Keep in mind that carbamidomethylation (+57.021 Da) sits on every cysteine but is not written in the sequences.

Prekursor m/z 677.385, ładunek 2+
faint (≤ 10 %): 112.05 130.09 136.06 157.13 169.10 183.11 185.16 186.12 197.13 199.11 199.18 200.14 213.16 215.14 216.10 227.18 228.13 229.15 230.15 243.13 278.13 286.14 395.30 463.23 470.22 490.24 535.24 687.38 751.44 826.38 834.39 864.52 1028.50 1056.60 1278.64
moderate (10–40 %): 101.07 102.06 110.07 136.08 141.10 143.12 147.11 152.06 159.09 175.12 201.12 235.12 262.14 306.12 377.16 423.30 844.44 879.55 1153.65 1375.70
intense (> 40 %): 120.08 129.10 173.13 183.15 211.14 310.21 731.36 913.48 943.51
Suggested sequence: SIPIVLPVSADDK
Assignment confidence: 0.99
Modifications: none
Backbone bonds with an ion: 8 of 12
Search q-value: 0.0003
Peptide ends: one end was not made by the enzyme
Order taken from the database: S1-I2, P7-V8, S9-D11
Peak annotations:
m/z 129.10: y1-H2O
m/z 130.09: y1-NH3
m/z 147.11: y1
m/z 173.13: a2
m/z 183.11: b2-H2O
m/z 201.12: b2
m/z 262.14: y2
m/z 310.21: internal-PIV
m/z 423.30: internal-IPIV
m/z 470.22: internal-PVSAD
m/z 535.24: y5
m/z 731.36: y7
m/z 844.44: y8
m/z 943.51: y9
m/z 1056.60: y10
m/z 1153.65: y11

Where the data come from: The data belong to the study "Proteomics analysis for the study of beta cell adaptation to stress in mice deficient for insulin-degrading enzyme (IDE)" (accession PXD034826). Sample origin: Mus musculus. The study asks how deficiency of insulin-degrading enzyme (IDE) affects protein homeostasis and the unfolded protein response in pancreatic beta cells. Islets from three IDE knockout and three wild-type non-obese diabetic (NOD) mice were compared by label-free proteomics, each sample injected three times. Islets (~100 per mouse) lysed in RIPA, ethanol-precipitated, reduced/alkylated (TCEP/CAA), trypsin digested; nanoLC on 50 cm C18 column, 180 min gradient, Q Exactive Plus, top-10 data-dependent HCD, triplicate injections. Conditions of this sample: strain: NOD; material: pancreatic islets. Digestion: trypsin. These are deconvoluted peaks, so an ion of higher charge, the precursor included, can appear at its 1+ m/z.